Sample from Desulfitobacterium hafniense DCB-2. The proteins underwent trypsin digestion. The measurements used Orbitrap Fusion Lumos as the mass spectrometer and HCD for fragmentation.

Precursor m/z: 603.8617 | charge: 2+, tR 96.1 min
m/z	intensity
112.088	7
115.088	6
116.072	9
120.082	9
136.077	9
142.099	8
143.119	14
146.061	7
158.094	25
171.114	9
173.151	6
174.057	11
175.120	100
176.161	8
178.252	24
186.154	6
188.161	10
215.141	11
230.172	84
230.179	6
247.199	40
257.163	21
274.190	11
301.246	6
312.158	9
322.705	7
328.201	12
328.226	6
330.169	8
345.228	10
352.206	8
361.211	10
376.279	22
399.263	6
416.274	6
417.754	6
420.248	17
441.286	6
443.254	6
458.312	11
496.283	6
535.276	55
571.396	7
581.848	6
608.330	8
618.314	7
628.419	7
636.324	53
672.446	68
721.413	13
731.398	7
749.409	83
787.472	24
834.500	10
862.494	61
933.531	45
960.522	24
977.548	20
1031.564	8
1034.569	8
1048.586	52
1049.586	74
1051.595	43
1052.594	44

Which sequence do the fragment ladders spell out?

Precursor m/z 603.8617 at 2+ works out to 1205.709 Da neutral mass.

Reading from the C-terminal end, the y series starts at water plus a proton (19.018):
y1 175.120: +156.102 = R
y2 274.190: +99.070 = V
y3 345.228: +71.038 = A
y4 458.312: +113.084 = L/I
y5 571.396: +113.084 = L/I
y6 672.446: +101.050 = T
y7 787.472: +115.026 = D
Whole peptide (MH+) minus the last y ion: 419.24 = W(+3.99) with the terminal +229.16

b-ion ladder, read starting at the N-terminus, from a single proton (1.007):
b1 420.248: +419.241 = W(+3.99) with the terminal +229.16
b2 535.276: +115.028 = D
b3 636.324: +101.048 = T
b4 749.409: +113.085 = L/I
b5 862.494: +113.085 = L/I
b6 933.531: +71.037 = A
Between the last b ion and the whole peptide (MH+ - H2O): 255.17 = tentatively R + V, order unknown

This spectrum was matched to (tmt)-W(kyn)DTLLAVR, which has a computed mass of 1205.697 Da. Caveat: nothing in these steps tells L from I.

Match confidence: 90%
Assignments:
175.120: y1 +R
274.190: y2 +V
345.228: y3 +A
458.312: y4 +L
571.396: y5 +L
672.446: y6 +T
787.472: y7 +D
420.248: b1 +(tmt)-W(kyn)
535.276: b2 +D
636.324: b3 +T
749.409: b4 +L
862.494: b5 +L
933.531: b6 +A
158.094: y1-NH3
257.163: y2-NH3
328.201: y3-NH3
441.286: y4-NH3
618.314: b3-H2O
731.398: b4-H2O
608.330: a3
721.413: a4
834.500: a5
143.119: AV-CO internal
171.114: AV internal
215.141: TL internal
312.158: DTL-H2O internal
328.226: TLL internal
330.169: DTL internal
399.263: TLLA internal
443.254: DTLL internal
112.088: immonium R-NH3
230.172: whole tag